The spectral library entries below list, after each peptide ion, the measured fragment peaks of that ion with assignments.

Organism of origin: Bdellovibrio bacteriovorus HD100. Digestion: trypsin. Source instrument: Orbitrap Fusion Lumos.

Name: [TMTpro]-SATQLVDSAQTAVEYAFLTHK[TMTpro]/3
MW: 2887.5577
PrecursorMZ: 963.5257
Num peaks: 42
136.076 5 Y immonium
160.780 4
213.835 4
226.809 7
226.825 100
243.383 5
252.541 4
259.791 4
264.003 4
267.563 4
332.653 4
386.764 6
418.298 5
451.320 12 y1+
452.774 14
463.281 5 b2+
477.016 5
542.815 5
580.315 9
588.376 11 y2+
659.441 16
689.424 10 y3+
692.390 11 b4+
695.369 5
730.389 9
751.445 5
772.522 13
802.507 10 y4+
805.469 13 b5+
903.556 5
904.548 18 b6+
949.575 12 y5+
1019.574 6 b7+
1106.604 5 b8+
1155.933 7
1250.221 4
1314.792 5
1503.426 4
1528.403 5
2098.303 5
2343.191 5
2947.423 7
Certainty: confident, 99%

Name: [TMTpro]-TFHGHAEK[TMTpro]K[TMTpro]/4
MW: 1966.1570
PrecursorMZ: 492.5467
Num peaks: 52
110.071 77 H immonium
209.104 12 int HA
226.812 41
226.828 83
230.170 22
232.140 13
243.888 8
246.449 8
302.711 8
305.215 18 cleaved tag
307.250 9
313.473 8
345.698 24 b3++
366.248 8
374.209 15 b4++
406.262 37 b1+
407.592 25 y5+++
428.742 61
442.737 25 b5++
451.318 39 y1+
506.836 42 y3++
512.294 13
525.335 19 a2+
535.322 12 b2-H2O+
542.354 100 y4++
553.330 56 b2+
598.350 14
603.347 39
604.686 47
605.019 58
610.886 24 y5++
639.393 36 y6++
657.884 40
662.397 24 a3+
690.386 47 b3+
747.408 40 b4+
763.189 11
822.959 10
823.943 16
824.951 23
827.470 11
828.967 18
829.379 13
829.466 21
829.970 38
922.567 12
924.570 11
928.577 15
1123.662 16
1154.615 14
1484.753 10
1718.623 10
Certainty: confident, 99%

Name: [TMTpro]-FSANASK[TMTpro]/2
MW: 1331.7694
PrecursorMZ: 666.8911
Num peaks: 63
211.144 7
221.085 2
226.812 10
226.828 23
230.170 14
233.179 11
239.094 3
243.376 2
285.009 2
299.062 4
305.215 17 cleaved tag
323.226 3
326.170 3
341.017 4
355.069 4
359.028 19
377.216 3
383.191 4
388.289 10
424.288 13 a1+
451.320 20 y1+
452.285 27 b1+
487.901 2
497.235 4
522.357 4
538.354 17 y2+
539.312 10 b2+
561.336 3
582.354 2 a3+
583.706 2
609.391 11 y3+
610.349 6 b3+
611.356 7
635.885 31
658.389 8 prec-NH3++
658.881 13
723.434 11 y4+
724.391 7 b4+
725.396 20
738.430 9
768.442 4
794.471 6 y5+
795.442 9 b5+
796.436 17
823.494 2
855.478 3
865.462 3
881.501 12 y6+
882.507 22
883.470 11
900.475 5
901.480 5
947.497 2
1028.568 3
1029.574 16
1030.833 2
1101.610 13
1171.646 14
1172.646 100
1175.649 21
1176.651 61
1178.661 52
1204.640 3
Certainty: confident, 99%